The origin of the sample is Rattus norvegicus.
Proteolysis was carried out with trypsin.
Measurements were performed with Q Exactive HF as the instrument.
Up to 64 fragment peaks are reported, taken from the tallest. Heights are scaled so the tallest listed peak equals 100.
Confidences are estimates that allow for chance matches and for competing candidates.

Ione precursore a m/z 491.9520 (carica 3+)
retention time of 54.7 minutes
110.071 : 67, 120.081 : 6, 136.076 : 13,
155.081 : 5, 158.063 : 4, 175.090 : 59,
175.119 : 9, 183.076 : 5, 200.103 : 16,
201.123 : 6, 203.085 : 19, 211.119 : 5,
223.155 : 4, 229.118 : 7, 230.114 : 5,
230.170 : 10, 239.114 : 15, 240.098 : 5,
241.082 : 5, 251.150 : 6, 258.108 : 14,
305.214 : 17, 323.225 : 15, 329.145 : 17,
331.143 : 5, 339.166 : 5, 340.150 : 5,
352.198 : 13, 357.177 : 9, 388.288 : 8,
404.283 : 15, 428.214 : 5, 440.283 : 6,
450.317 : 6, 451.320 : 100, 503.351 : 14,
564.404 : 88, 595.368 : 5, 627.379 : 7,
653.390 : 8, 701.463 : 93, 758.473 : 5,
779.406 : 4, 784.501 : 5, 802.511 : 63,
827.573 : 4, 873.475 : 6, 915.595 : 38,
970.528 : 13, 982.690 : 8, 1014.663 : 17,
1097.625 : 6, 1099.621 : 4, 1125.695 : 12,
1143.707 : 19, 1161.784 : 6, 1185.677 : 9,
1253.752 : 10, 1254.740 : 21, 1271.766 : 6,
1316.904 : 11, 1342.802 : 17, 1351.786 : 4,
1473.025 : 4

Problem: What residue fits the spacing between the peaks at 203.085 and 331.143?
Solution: Observed difference: 128.058. Matching residue: glutamine (Q). Residue mass: 128.059.

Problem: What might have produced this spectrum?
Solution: MAQEVLTHLK[+304.2071]
Estimated confidence: 0.99
Other possibilities: nothing close

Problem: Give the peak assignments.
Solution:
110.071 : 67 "imm. H", 120.081 : 6 "unassigned", 136.076 : 13 "unassigned",
155.081 : 5 "unassigned", 158.063 : 4 "unassigned", 175.090 : 59 "a2",
175.119 : 9 "unassigned", 183.076 : 5 "unassigned", 200.103 : 16 "int AQ",
201.123 : 6 "int EV-CO", 203.085 : 19 "b2", 211.119 : 5 "int TH-CO",
223.155 : 4 "int HL-CO", 229.118 : 7 "int EV", 230.114 : 5 "int QE-CO",
230.170 : 10 "unassigned", 239.114 : 15 "int TH", 240.098 : 5 "int QE-H2O",
241.082 : 5 "unassigned", 251.150 : 6 "int HL", 258.108 : 14 "int QE",
305.214 : 17 "intact tag", 323.225 : 15 "unassigned", 329.145 : 17 "int AQE",
331.143 : 5 "b3", 339.166 : 5 "int QEV-H2O", 340.150 : 5 "unassigned",
352.198 : 13 "int LTH", 357.177 : 9 "int QEV", 388.288 : 8 "unassigned",
404.283 : 15 "unassigned", 428.214 : 5 "int AQEV", 440.283 : 6 "unassigned",
450.317 : 6 "unassigned", 451.320 : 100 "y1", 503.351 : 14 "unassigned",
564.404 : 88 "y2", 595.368 : 5 "unassigned", 627.379 : 7 "y8-H2O 2+",
653.390 : 8 "unassigned", 701.463 : 93 "y3", 758.473 : 5 "unassigned",
779.406 : 4 "unassigned", 784.501 : 5 "y4-H2O", 802.511 : 63 "y4",
827.573 : 4 "unassigned", 873.475 : 6 "unassigned", 915.595 : 38 "y5",
970.528 : 13 "unassigned", 982.690 : 8 "unassigned", 1014.663 : 17 "y6",
1097.625 : 6 "unassigned", 1099.621 : 4 "unassigned", 1125.695 : 12 "y7-H2O",
1143.707 : 19 "y7", 1161.784 : 6 "unassigned", 1185.677 : 9 "unassigned",
1253.752 : 10 "y8-H2O", 1254.740 : 21 "y8-NH3", 1271.766 : 6 "y8",
1316.904 : 11 "unassigned", 1342.802 : 17 "y9", 1351.786 : 4 "unassigned",
1473.025 : 4 "unassigned"

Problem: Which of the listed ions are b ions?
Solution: b2 and b3.

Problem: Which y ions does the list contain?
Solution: y1, y2, y3, y4, y5, y6, y7, y8 and y9.

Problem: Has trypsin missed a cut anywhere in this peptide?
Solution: Count: 0.